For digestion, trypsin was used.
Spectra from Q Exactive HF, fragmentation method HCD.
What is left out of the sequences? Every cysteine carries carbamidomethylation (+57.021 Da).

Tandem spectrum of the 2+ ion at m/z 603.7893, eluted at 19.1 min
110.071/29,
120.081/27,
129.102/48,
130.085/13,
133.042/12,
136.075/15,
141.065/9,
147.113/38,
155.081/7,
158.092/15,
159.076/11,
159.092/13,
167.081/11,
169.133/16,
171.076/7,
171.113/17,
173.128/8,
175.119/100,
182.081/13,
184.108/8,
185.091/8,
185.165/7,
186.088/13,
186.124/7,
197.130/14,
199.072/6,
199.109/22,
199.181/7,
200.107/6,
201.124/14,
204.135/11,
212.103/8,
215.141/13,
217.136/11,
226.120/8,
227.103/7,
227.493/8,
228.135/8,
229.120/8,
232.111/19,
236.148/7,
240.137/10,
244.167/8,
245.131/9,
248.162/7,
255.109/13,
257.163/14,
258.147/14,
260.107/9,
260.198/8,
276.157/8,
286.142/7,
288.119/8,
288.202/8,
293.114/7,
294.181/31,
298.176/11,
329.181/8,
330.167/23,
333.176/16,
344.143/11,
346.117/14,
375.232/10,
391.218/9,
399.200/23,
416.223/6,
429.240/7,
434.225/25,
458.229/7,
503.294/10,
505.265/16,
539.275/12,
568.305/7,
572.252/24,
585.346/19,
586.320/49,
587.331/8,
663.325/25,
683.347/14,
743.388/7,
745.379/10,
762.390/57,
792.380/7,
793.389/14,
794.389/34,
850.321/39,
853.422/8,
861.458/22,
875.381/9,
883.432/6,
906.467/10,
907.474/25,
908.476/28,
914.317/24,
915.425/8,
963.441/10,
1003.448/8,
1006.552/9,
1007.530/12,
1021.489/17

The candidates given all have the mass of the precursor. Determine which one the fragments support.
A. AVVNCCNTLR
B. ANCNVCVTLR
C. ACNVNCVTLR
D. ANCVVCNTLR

D
The b and y ions that match come to 5 for A, 6 for B, 5 for C and 9 for D.

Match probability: 99%
Explained peaks: 133.042 immonium C(cam), 158.092 a2, 175.119 y1, 186.088 b2, 288.202 y2, 346.117 b3, 503.294 y4, 663.325 y5, 762.390 y6, 861.458 y7, 1021.489 y8